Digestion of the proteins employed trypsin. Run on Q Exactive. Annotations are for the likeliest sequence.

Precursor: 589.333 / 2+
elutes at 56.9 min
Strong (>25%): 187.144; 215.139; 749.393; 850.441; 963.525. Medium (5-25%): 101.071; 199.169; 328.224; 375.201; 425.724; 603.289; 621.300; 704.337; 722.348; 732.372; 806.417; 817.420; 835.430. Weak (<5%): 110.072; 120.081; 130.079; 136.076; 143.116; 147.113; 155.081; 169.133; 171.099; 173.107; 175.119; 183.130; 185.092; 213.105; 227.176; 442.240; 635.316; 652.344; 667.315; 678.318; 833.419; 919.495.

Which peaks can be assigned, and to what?
147.113 = y1 +K; 652.344 = y5; 749.393 = y6 +P; 375.201 = y6²⁺; 850.441 = y7 +T; 425.724 = y7²⁺; 963.525 = y8 +I; 215.139 = b2 +TL; 328.224 = b3 +I; 635.316 = y5-NH3; 732.372 = y6-NH3; 833.419 = y7-NH3; 187.144 = a2; 185.092 = int(PS); 227.176 = int(LI); 442.240 = int(TPSR); 603.289 = int(PSRFD); 120.081 = imm F

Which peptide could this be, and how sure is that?
TLITPSRFDK (confidence 95%)

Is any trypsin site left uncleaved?
Missed after R7; count 1.

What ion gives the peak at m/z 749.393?
The ion y6 accounts for m/z 749.393: the last 6 residues (PSRFDK), charge 1+.